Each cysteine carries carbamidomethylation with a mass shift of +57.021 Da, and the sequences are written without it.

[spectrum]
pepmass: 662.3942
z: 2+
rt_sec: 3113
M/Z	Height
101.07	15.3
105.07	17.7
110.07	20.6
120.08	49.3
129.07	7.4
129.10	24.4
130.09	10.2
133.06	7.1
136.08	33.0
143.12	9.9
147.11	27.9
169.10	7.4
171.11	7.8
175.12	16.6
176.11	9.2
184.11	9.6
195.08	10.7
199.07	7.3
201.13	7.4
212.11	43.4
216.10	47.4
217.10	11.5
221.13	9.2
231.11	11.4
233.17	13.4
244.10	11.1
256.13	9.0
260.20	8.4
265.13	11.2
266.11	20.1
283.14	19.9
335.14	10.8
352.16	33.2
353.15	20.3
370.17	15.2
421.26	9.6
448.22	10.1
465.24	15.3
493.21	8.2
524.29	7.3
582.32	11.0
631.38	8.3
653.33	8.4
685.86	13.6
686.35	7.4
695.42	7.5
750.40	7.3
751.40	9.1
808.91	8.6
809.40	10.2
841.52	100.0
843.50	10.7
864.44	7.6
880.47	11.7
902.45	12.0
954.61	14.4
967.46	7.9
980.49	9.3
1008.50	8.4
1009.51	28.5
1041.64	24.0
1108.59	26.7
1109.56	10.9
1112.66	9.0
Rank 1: NPASLPLTQAALK - confident
PTMs: none
Chemical formula: C59H102N16O18
Calculated monoisotopic mass: 1322.7558 Da
Precursor mass error: +13.6 ppm
Share of listed intensity explained: 47%
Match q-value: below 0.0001
Species: Homo sapiens
Neutral mass: 1322.774 Da
Ions assigned: 147.11 is y1; 260.20 is y2; 631.38 is y6; 841.52 is y8; 421.26 is y8^2; 954.61 is y9; 1041.64 is y10; 1112.66 is y11; 212.11 is b2; 283.14 is b3; 370.17 is b4; 129.10 is y1-18; 130.09 is y1-17; 195.08 is b2-17; 265.13 is b3-18; 266.11 is b3-17; 352.16 is b4-18; 353.15 is b4-17; 465.24 is b5-18; 184.11 is a2; 169.10 is internal PA; 201.13 is internal SL; 256.13 is internal PAS; 101.07 is imm(Q)

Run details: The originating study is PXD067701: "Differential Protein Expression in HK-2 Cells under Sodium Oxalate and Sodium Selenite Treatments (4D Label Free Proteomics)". Sample organism: Homo sapiens. Sample conditions: strain: HK-2; material: cells; treatment: sodium oxalate. enzyme=trypsin. The mass spectrometer used was Q Exactive, with HCD as the fragmentation method.